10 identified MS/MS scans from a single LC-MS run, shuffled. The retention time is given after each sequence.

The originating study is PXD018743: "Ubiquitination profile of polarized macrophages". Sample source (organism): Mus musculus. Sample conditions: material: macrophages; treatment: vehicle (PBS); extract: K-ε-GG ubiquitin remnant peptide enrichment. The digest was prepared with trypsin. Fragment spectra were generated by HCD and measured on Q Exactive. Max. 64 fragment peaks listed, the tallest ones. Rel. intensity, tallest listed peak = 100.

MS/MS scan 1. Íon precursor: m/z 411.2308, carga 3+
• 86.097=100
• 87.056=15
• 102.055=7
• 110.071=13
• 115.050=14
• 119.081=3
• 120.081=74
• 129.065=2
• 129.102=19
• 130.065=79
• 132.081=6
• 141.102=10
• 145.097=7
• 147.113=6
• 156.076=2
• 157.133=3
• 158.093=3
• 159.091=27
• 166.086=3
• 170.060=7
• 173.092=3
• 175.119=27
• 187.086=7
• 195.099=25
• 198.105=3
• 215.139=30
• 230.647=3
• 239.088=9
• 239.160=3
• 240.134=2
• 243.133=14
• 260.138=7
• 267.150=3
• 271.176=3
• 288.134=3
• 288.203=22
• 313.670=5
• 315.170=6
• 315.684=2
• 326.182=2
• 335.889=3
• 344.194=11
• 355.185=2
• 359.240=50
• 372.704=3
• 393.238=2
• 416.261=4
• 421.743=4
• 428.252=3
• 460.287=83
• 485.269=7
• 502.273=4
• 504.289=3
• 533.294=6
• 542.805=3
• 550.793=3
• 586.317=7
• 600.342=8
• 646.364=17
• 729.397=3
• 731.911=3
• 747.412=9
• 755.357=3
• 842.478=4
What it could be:
#1 LEK[GG]TWTALR, confident
Fragment matches:
y1: 175.119
y2: 288.203
y3: 359.240
y4: 460.287
y4++: 230.647
y5: 646.364
y6: 747.412
b2: 243.133
b3: 485.269
b4: 586.317
y1-NH3: 158.093
y2-NH3: 271.176
y5-NH3++: 315.170
y6-H2O: 729.397
y8-H2O++: 550.793
a2: 215.139
internal TA-CO: 145.097
internal TA: 173.092
internal TW-CO: 260.138
internal TW: 288.134
internal K[GG]T-H2O: 326.182
internal K[GG]T: 344.194
imm. L/I: 86.097
imm. E: 102.055
imm. W: 159.091
RT (min): 44.4

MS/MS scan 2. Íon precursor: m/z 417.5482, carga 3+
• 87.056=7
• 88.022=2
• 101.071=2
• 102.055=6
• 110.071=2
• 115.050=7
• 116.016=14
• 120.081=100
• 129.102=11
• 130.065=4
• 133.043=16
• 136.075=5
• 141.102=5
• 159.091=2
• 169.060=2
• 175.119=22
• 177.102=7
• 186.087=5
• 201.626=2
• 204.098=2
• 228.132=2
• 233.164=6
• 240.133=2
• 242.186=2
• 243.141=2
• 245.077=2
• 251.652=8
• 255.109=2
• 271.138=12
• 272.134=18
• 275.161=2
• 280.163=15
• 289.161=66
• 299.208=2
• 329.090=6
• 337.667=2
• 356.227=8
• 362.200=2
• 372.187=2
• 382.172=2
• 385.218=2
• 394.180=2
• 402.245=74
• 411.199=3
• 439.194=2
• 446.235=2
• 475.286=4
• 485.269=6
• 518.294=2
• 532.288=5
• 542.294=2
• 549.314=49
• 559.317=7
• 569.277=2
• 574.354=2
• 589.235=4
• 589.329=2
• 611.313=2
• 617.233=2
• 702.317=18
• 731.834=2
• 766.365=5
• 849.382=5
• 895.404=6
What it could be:
#1 LK[GG]EGC[Carbamidomethyl]FINR, confident
Fragment matches:
y1: 175.119
y2: 289.161
y3: 402.245
y3++: 201.626
y4: 549.314
y4++: 275.161
y6: 766.365
y7: 895.404
y8++: 569.277
b2: 356.227
b3: 485.269
b3++: 243.141
b4: 542.294
b5: 702.317
b6: 849.382
y2-NH3: 272.134
y3-NH3: 385.218
y4-NH3: 532.288
internal IN: 228.132
internal K[GG]E: 372.187
internal K[GG]EGC[Carbamidomethyl]: 589.235
imm. N: 87.056
imm. E: 102.055
imm. F: 120.081
imm. C(cam): 133.043
RT (min): 36.0

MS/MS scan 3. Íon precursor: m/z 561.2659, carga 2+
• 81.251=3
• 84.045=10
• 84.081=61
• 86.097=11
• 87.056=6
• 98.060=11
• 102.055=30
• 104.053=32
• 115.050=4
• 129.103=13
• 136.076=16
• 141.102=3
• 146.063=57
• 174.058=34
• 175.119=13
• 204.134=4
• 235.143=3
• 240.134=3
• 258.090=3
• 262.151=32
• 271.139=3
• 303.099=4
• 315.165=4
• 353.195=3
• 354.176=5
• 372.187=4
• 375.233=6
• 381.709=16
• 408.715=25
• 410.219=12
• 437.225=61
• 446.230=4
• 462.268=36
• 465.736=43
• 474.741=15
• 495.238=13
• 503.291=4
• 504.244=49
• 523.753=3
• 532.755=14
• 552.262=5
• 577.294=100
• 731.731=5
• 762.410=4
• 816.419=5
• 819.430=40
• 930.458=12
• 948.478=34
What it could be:
#1 [Acetyl]-MEK[GG]DSLSR, confident
Fragment matches:
y1: 175.119
y2: 262.151
y3: 375.233
y4: 462.268
y5: 577.294
y6: 819.430
y6++: 410.219
y7: 948.478
y7++: 474.741
b1: 174.058
b2: 303.099
y7-H2O: 930.458
y7-H2O++: 465.736
a1: 146.063
parent-H2O++: 552.262
internal EK[GG]-H2O: 354.176
internal EK[GG]: 372.187
imm. E-H2O: 84.045
imm. L/I: 86.097
imm. E: 102.055
imm. M: 104.053
RT (min): 35.3

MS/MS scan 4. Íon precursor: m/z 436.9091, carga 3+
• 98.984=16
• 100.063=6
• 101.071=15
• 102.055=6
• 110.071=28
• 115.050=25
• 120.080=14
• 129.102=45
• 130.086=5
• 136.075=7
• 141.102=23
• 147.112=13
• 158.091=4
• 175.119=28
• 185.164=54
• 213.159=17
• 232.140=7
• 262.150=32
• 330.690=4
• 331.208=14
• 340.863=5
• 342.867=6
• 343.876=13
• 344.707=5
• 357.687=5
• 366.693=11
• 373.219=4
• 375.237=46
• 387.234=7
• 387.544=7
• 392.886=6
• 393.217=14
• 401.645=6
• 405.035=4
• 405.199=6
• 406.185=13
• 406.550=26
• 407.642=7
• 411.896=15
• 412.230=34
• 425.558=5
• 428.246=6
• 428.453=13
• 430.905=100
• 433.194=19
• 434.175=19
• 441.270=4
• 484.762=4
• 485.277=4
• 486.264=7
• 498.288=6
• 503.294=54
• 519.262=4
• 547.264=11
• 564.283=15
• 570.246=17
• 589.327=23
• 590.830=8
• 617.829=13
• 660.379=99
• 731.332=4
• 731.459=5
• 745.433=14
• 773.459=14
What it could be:
#1 QGQHIK[GG]QLSR, confident
Fragment matches:
y1: 175.119
y2: 262.150
y3: 375.237
y4: 503.294
y5: 745.433
y5++: 373.219
y7++: 498.288
y9++: 590.830
b5: 564.283
y4-H2O: 485.277
y4-NH3: 486.264
b4-H2O: 433.194
b4-NH3: 434.175
b5-NH3: 547.264
a1: 101.071
a2: 158.091
parent-H2O+++: 430.905
imm. H: 110.071
RT (min): 21.0

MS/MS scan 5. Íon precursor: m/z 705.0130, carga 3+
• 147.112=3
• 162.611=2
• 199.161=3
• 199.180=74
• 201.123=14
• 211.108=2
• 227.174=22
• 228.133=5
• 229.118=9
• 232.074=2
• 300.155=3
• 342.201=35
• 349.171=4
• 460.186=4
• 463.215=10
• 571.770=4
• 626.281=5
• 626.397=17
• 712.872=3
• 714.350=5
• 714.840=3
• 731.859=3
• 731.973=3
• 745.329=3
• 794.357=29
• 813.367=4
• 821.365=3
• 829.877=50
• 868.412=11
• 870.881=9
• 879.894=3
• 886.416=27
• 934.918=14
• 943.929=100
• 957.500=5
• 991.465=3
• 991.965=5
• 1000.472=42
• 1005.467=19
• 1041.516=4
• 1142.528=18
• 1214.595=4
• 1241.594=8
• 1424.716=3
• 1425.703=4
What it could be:
#1 ILDIAC[Carbamidomethyl]WVHHK[GG]YNSDK, confident
Fragment matches:
y1: 147.112
y3: 349.171
y4: 463.215
y5: 626.281
y6: 868.412
y7: 1005.467
y8: 1142.528
y8++: 571.770
y9: 1241.594
y11++: 794.357
y12++: 829.877
y13++: 886.416
y14++: 943.929
y15++: 1000.472
b2: 227.174
b3: 342.201
y12-NH3++: 821.365
y14-H2O++: 934.918
y15-H2O++: 991.465
y15-NH3++: 991.965
a2: 199.180
internal LD-CO: 201.123
internal LD: 229.118
internal AC[Carbamidomethyl]: 232.074
internal DIA: 300.155
internal DIAC[Carbamidomethyl]: 460.186
RT (min): 57.9

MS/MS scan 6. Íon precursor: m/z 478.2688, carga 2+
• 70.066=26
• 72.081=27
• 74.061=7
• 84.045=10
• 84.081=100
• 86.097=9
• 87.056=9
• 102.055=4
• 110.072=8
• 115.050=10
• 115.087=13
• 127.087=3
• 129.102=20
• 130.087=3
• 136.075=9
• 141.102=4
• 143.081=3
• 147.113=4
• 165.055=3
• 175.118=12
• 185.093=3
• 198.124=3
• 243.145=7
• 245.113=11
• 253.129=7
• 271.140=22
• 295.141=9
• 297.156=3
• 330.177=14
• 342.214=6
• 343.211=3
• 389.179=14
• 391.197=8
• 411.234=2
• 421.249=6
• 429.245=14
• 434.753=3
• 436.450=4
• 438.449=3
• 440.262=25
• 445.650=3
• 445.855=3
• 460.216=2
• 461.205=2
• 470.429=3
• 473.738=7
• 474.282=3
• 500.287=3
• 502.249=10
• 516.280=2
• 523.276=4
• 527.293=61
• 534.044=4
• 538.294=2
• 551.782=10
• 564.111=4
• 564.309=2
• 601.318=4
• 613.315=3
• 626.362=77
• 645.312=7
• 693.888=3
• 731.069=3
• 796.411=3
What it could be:
#1 SK[GG]VSPPAR, confident
Fragment matches:
y1: 175.118
y3: 343.211
y4: 440.262
y5: 527.293
y6: 626.362
y7++: 434.753
b2: 330.177
b3: 429.245
b4: 516.280
b3-H2O: 411.234
imm. P: 70.066
imm. V: 72.081
RT (min): 18.9

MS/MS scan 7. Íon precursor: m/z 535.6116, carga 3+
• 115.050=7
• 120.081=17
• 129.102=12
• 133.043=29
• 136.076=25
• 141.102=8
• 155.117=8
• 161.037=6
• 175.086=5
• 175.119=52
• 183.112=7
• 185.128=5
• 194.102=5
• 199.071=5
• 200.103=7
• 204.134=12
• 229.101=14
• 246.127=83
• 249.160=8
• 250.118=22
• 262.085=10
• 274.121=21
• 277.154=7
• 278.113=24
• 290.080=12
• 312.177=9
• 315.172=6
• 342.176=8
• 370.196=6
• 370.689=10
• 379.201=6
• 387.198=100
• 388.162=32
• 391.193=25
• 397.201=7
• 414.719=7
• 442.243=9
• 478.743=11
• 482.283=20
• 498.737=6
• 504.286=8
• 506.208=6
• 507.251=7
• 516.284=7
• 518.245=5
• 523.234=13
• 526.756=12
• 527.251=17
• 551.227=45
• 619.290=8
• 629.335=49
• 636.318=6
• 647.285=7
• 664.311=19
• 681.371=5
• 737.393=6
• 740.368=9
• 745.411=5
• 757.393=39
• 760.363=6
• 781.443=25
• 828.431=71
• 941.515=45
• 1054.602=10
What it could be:
#1 C[Carbamidomethyl]LNYILAQK[GG]PDR, confident
Fragment matches:
y1: 175.119
y3: 387.198
y3++: 194.102
y4: 629.335
y4++: 315.172
y5: 757.393
y5++: 379.201
y6: 828.431
y6++: 414.719
y7: 941.515
y8: 1054.602
b2: 274.121
b3: 388.162
b4: 551.227
b5: 664.311
y5-NH3: 740.368
y5-H2O++: 370.196
y5-NH3++: 370.689
b5-NH3: 647.285
b6-NH3: 760.363
a1: 133.043
a2: 246.127
a4: 523.234
a5: 636.318
internal LA: 185.128
internal AQ: 200.103
internal YI-CO: 249.160
internal NY-CO: 250.118
internal YI: 277.154
internal NY: 278.113
internal AQK[GG]: 442.243
imm. Y: 136.076
RT (min): 47.7

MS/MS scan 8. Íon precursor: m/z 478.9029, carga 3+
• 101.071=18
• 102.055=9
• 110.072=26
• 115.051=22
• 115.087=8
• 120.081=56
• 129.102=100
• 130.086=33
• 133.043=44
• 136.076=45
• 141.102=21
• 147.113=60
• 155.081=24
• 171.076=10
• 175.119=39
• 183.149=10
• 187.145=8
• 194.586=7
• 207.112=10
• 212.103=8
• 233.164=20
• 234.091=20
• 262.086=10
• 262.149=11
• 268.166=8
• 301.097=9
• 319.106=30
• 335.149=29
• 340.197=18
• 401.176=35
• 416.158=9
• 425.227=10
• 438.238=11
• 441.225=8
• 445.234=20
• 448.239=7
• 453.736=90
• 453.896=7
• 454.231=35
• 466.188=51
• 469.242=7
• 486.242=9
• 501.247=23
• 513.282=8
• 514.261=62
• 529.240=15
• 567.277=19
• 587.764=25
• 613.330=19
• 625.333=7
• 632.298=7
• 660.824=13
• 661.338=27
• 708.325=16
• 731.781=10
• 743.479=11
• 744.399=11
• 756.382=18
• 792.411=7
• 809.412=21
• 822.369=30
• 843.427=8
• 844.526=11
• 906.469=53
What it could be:
#1 C[Carbamidomethyl]TGPLPK[GG]EYQK, fairly confident
Fragment matches:
y1: 147.113
y3: 438.238
y4: 567.277
y5: 809.412
y6: 906.469
y6++: 453.736
b2: 262.086
b3: 319.106
b4: 416.158
b5: 529.240
y1-H2O: 129.102
y1-NH3: 130.086
b3-H2O: 301.097
a1: 133.043
a2: 234.091
a5: 501.247
internal GPL: 268.166
internal PK[GG]E: 469.242
imm. Q: 101.071
imm. E: 102.055
imm. Y: 136.076
RT (min): 31.5

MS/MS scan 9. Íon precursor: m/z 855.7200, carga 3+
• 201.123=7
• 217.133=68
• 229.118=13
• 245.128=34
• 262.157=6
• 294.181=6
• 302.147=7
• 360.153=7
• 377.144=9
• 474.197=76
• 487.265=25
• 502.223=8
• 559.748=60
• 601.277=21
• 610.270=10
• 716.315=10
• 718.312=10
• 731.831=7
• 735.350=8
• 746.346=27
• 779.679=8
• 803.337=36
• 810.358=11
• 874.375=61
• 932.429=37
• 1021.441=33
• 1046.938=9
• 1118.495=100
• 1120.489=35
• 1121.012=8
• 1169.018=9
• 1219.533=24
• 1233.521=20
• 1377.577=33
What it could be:
#1 IDPFGGDPFK[GG]GSDPFASDC[Carbamidomethyl]FFK, confident
Fragment matches:
y2: 294.181
y4: 601.277
y5: 716.315
y6: 803.337
y7: 874.375
y8: 1021.441
y9: 1118.495
y9++: 559.748
y10: 1233.521
y12: 1377.577
y13++: 810.358
y15++: 932.429
y19++: 1120.489
y20++: 1169.018
y20+++: 779.679
b2: 229.118
y8-H2O++: 502.223
a2: 201.123
internal PF-CO: 217.133
internal PF: 245.128
internal PFG: 302.147
internal DPF: 360.153
internal FGGD: 377.144
internal PFGGD: 474.197
internal PFK[GG]: 487.265
internal PFK[GG]GSD: 746.346
RT (min): 81.4

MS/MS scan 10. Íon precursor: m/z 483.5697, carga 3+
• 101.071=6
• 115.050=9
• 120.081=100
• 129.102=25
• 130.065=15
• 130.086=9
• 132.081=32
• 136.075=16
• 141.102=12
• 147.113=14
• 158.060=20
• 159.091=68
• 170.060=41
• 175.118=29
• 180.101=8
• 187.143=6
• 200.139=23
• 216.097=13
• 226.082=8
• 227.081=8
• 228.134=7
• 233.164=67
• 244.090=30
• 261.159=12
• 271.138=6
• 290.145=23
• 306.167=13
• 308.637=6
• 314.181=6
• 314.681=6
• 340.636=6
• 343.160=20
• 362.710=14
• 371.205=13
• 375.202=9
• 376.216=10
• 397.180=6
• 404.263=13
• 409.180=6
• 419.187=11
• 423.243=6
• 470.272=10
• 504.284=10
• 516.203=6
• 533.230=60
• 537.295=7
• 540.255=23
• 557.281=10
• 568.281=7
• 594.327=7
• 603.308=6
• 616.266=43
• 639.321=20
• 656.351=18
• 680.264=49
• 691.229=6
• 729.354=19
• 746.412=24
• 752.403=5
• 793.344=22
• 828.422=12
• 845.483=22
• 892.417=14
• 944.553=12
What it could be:
#1 WGAK[GG]VIM[Oxidation]NEDR, confident
Fragment matches:
y1: 175.118
y2: 290.145
y3: 419.187
y4: 533.230
y5: 680.264
y5++: 340.636
y6: 793.344
y6++: 397.180
y7: 892.417
b4: 557.281
b5: 656.351
y4-NH3: 516.203
y5-CH4SO: 616.266
y5-CH4SO++: 308.637
y6-CH4SO: 729.354
y7-CH4SO: 828.422
b4-NH3: 540.255
b5-NH3: 639.321
b6-NH3: 752.403
b6-H2O++: 376.216
internal GAK[GG]: 371.205
internal GAK[GG]V: 470.272
imm. W: 159.091
RT (min): 37.2